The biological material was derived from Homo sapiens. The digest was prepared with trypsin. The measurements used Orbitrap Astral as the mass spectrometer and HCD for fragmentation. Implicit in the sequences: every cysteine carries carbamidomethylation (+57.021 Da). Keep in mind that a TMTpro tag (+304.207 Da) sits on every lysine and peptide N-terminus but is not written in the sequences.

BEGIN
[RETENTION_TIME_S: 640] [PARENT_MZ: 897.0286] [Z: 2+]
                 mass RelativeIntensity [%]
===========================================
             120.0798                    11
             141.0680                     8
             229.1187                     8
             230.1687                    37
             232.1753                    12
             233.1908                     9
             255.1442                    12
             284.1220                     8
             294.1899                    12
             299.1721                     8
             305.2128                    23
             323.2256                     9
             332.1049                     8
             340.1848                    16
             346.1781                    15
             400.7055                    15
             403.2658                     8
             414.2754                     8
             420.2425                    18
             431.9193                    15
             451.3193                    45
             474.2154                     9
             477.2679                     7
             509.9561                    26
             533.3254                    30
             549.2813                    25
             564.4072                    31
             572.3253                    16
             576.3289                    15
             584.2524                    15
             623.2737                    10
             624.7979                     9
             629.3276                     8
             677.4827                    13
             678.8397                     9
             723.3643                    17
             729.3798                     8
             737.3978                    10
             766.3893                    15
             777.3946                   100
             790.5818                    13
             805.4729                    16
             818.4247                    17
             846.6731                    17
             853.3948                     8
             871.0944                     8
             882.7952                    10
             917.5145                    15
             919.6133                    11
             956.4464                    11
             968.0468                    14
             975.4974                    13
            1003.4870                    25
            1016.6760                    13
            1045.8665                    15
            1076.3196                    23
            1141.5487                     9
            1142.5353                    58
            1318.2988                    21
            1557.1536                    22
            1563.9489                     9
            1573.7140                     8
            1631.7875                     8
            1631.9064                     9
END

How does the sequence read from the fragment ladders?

The precursor appears at m/z 897.0286 with charge 2+; its neutral mass is 1792.043 Da.

Stepping through the y ions from the C-terminus, beginning from water plus a proton (19.018):
y1 451.3193: +432.3015 = K(+304.21)
y2 564.4072: +113.0879 = L/I
y3 677.4827: +113.0755 = L/I
y4 790.5818: +113.0991 = L/I
y5 919.6133: +129.0315 = E
y6 1016.6760: +97.0627 = P
End of the y ladder to MH+: 776.37 = residues left unassigned

Beginning at a proton (1.007), read the b ions from the N-terminus:
b1 420.2425: +419.2352 = D with the terminal +304.21
b2 533.3254: +113.0829 = L/I
b4 777.3946: +244.0692 = a gap, perhaps D + E, or M(+15.99) + P
b6 1003.4870: +226.0924 = a gap, perhaps E + P

These singly charged ions give only part of the sequence: DL[gap 244.0692]PELLLK. Leu and Ile weigh the same, so both are written L.

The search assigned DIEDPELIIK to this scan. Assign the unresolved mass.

244.0692 Da is ED, whose residues add up to 244.070.
Whole peptide: calculated 1792.048 Da, measured 1792.043.

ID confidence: high
Fragment assignments: 777.39 (b4), 451.32 (y1), 564.41 (y2), 533.33 (b2), 1003.49 (b6), 305.21 (whole tag), 420.24 (b1), 340.18 (internal PEL), 975.50 (a6), 677.48 (y3), 790.58 (y4), 1016.68 (y6), 919.61 (y5)